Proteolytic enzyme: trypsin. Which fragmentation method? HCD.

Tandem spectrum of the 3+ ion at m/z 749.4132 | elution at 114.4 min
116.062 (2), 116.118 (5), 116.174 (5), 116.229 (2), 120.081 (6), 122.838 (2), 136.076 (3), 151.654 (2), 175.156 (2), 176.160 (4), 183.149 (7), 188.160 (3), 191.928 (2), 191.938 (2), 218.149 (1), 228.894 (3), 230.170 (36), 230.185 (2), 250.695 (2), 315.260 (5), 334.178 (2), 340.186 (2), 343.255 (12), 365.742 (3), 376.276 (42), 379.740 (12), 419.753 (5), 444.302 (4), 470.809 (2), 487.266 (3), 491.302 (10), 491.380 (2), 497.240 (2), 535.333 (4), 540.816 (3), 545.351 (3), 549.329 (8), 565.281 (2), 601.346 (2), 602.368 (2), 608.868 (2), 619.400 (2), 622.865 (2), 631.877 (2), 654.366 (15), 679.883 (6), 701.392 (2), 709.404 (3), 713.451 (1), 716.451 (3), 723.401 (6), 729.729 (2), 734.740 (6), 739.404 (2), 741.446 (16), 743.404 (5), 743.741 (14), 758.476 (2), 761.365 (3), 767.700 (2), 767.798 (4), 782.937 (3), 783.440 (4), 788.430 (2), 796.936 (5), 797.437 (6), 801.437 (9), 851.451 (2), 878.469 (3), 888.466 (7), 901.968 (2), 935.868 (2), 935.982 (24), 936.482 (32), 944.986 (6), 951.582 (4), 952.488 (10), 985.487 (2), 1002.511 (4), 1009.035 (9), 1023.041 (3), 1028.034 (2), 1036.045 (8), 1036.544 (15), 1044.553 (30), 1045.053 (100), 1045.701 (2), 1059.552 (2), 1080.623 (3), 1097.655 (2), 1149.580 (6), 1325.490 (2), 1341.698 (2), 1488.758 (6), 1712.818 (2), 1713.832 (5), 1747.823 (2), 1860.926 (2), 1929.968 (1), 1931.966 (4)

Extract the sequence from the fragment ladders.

The precursor ion at m/z 749.4132 carries charge 3+, so its neutral mass is 2245.218 Da.

Reading from the C-terminal end, the y series starts at water plus a proton (19.018):
y1 376.276: +357.258 = K(+229.16)
y2 491.302: +115.026 = D
y3 654.366: +163.064 = Y
y4 801.437: +147.071 = F
y5 888.466: +87.029 = S
y6 1002.511: +114.045 = N
y7 1149.580: +147.069 = F
y ion 1488.758: +339.178 = residues not identified by this step
Mass difference, last y ion to MH+: 757.47 = residues not identified by this step

Beginning at a proton (1.007), read the b ions from the N-terminus:
b1 343.255: +342.248 = L/I with the terminal +229.16
b2 444.302: +101.047 = T
b3 545.351: +101.049 = T
b4 602.368: +57.017 = G
b5 758.476: +156.108 = R
b ion 1097.655: +339.179 = residues not identified by this step

Sequence with mass gaps: [TMT6plex]-LTTGR[339.179 Da]FNSFYDK[TMT6plex]. Each L may be isoleucine.

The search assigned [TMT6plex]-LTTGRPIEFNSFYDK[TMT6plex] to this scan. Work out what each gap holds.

The gap of 339.179 is PIE, calculated 339.179.
The whole peptide comes to 2245.215 Da, against 2245.218 measured.

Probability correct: 99%
What each peak is: 120.08 [imm. F] | 136.08 [imm. Y] | 230.17 [tag ion] | 315.26 [a1] | 340.19 [int PIE] | 343.26 [b1] | 376.28 [y1] | 379.74 [b5^2] | 419.75 [b6-17^2] | 444.30 [b2] | 491.30 [y2] | 540.82 [b8-17^2] | 545.35 [b3] | 549.33 [b8^2] | 602.37 [b4] | 622.87 [b9^2] | 654.37 [y3] | 679.88 [b10^2] | 723.40 [b11^2] | 741.45 [b5-17] | 743.40 [p-18^3] | 743.74 [p-17^3] | 758.48 [b5] | 796.94 [b12^2] | 797.44 [b12^2 13C] | 801.44 [y4] | 851.45 [y12^2] | 878.47 [b13^2] | 888.47 [y5] | 901.97 [y13^2] | 935.98 [b14^2] | 936.48 [b14^2 13C] | 951.58 [b7-17] | 952.49 [y14^2] | 985.49 [y6-17] | 1002.51 [y6] | 1080.62 [b8-17] | 1097.66 [b8] | 1149.58 [y7] | 1488.76 [y10]